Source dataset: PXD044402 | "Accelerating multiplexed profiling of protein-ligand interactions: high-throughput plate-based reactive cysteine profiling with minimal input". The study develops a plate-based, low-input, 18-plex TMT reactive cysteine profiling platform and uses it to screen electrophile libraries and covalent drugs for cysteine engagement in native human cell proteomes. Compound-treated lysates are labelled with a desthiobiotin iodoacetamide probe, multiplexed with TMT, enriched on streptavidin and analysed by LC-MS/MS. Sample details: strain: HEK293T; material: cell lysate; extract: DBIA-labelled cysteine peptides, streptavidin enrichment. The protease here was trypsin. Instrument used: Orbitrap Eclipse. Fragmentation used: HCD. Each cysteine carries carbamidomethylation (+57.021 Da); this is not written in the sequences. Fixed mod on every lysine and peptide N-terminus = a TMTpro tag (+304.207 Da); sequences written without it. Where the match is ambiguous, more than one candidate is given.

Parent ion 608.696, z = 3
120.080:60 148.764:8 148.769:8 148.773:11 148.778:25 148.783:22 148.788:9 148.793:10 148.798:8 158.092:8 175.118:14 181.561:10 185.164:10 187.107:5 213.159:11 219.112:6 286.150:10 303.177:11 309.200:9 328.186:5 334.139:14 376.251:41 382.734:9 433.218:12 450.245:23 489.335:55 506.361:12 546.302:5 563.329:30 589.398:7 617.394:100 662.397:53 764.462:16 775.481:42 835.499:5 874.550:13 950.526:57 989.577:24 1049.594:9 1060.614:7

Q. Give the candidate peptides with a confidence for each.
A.
* ALQFADVIVLFGAR, probability 0.99

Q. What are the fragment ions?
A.
120.08	imm F
158.09	y1-NH3
175.12	y1
185.16	VI-CO internal
213.16	VI internal
219.11	FA internal
286.15	y3-NH3
303.18	y3
328.19	DVI internal
334.14	FAD internal
376.25	b1
433.22	y4-NH3
450.25	y4
489.34	b2
546.30	y5-NH3
563.33	y5
589.40	a3
617.39	b3
662.40	y6
764.46	b4
775.48	y7
835.50	b5
874.55	y8
950.53	b6
989.58	y9
1049.59	b7
1060.61	y10

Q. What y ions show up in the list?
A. y1, y3, y4, y5, y6, y7, y8, y9 and y10.

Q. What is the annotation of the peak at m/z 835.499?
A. That peak, m/z 835.499, is b5: the first 5 residues (ALQFA), charge 1+.

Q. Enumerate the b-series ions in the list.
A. b1, b2, b3, b4, b5, b6 and b7.